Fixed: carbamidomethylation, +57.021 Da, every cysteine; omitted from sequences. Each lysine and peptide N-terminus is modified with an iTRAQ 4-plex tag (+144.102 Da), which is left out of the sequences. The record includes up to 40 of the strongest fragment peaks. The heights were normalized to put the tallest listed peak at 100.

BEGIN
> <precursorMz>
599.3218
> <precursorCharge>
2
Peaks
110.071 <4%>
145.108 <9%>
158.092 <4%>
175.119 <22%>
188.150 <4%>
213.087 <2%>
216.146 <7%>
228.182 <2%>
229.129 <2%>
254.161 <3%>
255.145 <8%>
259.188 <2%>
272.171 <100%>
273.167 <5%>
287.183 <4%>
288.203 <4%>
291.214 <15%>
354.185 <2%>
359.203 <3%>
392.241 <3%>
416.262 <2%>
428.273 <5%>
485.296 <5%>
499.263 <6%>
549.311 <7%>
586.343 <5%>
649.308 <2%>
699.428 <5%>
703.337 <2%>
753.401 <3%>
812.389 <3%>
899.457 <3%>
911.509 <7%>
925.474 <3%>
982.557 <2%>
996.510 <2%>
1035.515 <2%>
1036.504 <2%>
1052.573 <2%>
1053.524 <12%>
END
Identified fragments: 175.119 = y1 +R, 288.203 = y2 +I, 812.389 = y6, 925.474 = y7 +I, 273.167 = b1 +Q, 158.092 = y1-NH3, 110.071 = imm H, 145.108 = cleaved tag
Leading candidate: QIHEEEIR [confident]
Chemical formula: C48[13C]3H84N15[15N]O17
Mass error: +1.6 ppm
Matched intensity: 19%
Bonds covered: 4 of 7
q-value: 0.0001
Protein: Keratin, type II cytoskeletal 8 (Krt8, P11679)
Organism: Mus musculus
Residues the ladder does not order: H3-E6

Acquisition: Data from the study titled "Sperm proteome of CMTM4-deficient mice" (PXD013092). Species: Mus musculus. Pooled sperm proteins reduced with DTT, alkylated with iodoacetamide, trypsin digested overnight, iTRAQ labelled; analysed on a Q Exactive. Recorded for this sample: material: sperm; itraq mix: Cmtm4 knockout and wild type. Digested with trypsin. Mass spectrometer: Q Exactive.